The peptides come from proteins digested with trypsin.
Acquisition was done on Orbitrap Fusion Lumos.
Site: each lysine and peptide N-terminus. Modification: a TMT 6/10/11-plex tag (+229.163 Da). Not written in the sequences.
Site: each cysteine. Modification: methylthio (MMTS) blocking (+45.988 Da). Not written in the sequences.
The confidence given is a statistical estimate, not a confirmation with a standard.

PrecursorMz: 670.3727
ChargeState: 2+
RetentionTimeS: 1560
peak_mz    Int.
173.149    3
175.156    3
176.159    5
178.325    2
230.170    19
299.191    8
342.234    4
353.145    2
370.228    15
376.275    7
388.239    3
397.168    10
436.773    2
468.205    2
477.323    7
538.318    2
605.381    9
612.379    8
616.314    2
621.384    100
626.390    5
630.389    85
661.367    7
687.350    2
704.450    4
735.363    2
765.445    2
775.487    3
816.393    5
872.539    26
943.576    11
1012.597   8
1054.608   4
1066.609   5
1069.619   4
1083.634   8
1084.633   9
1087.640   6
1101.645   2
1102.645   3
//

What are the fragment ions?
376.275,y1 +K
477.323,y2 +T
605.381,y3 +Q
704.450,y4 +V
775.487,y5 +A
872.539,y6 +P
436.773,y6^2+
943.576,y7 +A
397.168,b1 +S(+79.97)
468.205,b2 +A
735.363,b5 +PAV
370.228,b2-98
538.318,b4-98
765.445,b6-98
621.384,p-98^2+
661.367,p-18^2+
230.170,intact tag

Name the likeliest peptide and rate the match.
1. S(+79.97)APAVQTK, 99%

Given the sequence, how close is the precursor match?
m/z (calc) = 670.3730; error = -0.4 ppm.

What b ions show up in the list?
b1, b2 and b5.

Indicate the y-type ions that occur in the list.
y1, y2, y3, y4, y5, y6 and y7.

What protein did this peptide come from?
Trifunctional enzyme subunit beta, mitochondrial (Hadhb, Q99JY0), residues 35 to 42.